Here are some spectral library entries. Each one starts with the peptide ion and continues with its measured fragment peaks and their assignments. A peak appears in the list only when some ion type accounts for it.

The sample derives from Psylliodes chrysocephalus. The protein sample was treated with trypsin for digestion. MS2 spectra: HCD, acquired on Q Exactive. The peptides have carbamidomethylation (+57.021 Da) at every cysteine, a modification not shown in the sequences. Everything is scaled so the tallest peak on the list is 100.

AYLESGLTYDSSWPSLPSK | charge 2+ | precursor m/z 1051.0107
147.11 / 7% = y1
185.09 / 7% = int. PS
207.11 / 21% = a2
234.14 / 9% = y2
235.11 / 48% = b2
243.13 / 13% = int. LE
277.15 / 5% = int. YL
313.19 / 6% = y3-H2O
330.17 / 7% = int. LES
331.20 / 100% = y3
348.19 / 23% = b3
359.19 / 5% = int. SGLT
406.20 / 6% = int. YLE
444.28 / 10% = y4
449.24 / 5% = a4
477.24 / 9% = b4
531.31 / 4% = y5
603.28 / 6% = b6-H2O
621.29 / 10% = b6
628.37 / 86% = y6
734.37 / 7% = b7
814.45 / 13% = y7
817.41 / 6% = b8-H2O
901.48 / 5% = y8
988.51 / 14% = y9
1103.54 / 17% = y10
1266.60 / 25% = y11
1367.65 / 37% = y12
1537.75 / 18% = y14
1624.79 / 21% = y15
1753.84 / 9% = y16
ID confidence: 99%

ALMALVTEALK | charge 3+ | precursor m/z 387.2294
84.05 / 7% = imm E-H2O
84.08 / 10% = imm K-NH3
86.10 / 100% = imm L/I
102.06 / 7% = imm E
104.05 / 48% = imm M
129.10 / 19% = y1-H2O
130.09 / 14% = y1-NH3
147.11 / 38% = y1
157.13 / 85% = a2
173.13 / 6% = int. VT-CO
175.09 / 27% = int. MA-CO
185.13 / 72% = b2
201.09 / 7% = int. EA
201.12 / 3% = int. VT
203.08 / 33% = int. MA
203.10 / 11% = int. TE-CO
213.09 / 3% = int. TE-H2O
217.14 / 9% = int. LM-CO
231.10 / 30% = int. TE
245.13 / 10% = int. LM
260.20 / 26% = y2
272.16 / 3% = y5-H2O++
281.17 / 10% = y5++
298.16 / 3% = b3-H2O
302.13 / 44% = int. TEA
316.17 / 81% = b3
330.70 / 3% = y6++
331.23 / 39% = y3
415.22 / 3% = int. TEAL
442.26 / 10% = y4-H2O
460.28 / 28% = y4
472.30 / 12% = a5
500.29 / 11% = b5
561.32 / 85% = y5
660.40 / 19% = y6
755.46 / 6% = y7-H2O
773.47 / 7% = y7
826.50 / 3% = y8-H2O
844.52 / 6% = y8
ID confidence: 99%

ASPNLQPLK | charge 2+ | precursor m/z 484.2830
70.07 / 30% = imm P
84.04 / 4% = imm Q-NH3
84.08 / 5% = imm K-NH3
86.10 / 16% = imm L/I
101.07 / 5% = imm Q
129.10 / 11% = y1-H2O
130.09 / 5% = y1-NH3
131.08 / 17% = a2
147.11 / 17% = y1
159.08 / 17% = b2
184.11 / 2% = int. PN-CO
212.10 / 14% = int. PN
260.20 / 2% = y2
325.19 / 5% = int. PNL
357.25 / 22% = y3
396.73 / 10% = y7-NH3++
405.25 / 100% = y7++
453.25 / 10% = int. PNLQ
467.30 / 2% = y4-H2O
598.39 / 9% = y5
712.44 / 13% = y6
809.49 / 12% = y7
ID confidence: 99%

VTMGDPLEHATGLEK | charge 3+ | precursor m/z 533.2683
129.10 / 20% = y1-H2O
130.09 / 12% = y1-NH3
147.11 / 25% = y1
173.13 / 48% = a2
183.11 / 8% = b2-H2O
183.15 / 11% = int. PL-CO
201.12 / 35% = b2
205.10 / 26% = int. TM-CO
211.14 / 7% = int. PL
233.10 / 11% = int. TM
258.14 / 8% = y2-H2O
276.16 / 8% = y2
304.10 / 13% = int. MGD
340.19 / 7% = int. PLE
405.14 / 6% = int. TMGD
446.26 / 7% = y4
547.31 / 9% = y5
547.80 / 100% = y10++
605.31 / 12% = y11++
618.35 / 16% = y6
633.82 / 37% = y12++
699.34 / 45% = y13++
749.86 / 18% = y14++
755.40 / 22% = y7
884.45 / 19% = y8
997.53 / 6% = y9
1094.58 / 19% = y10
1266.63 / 10% = y12
ID confidence: 99%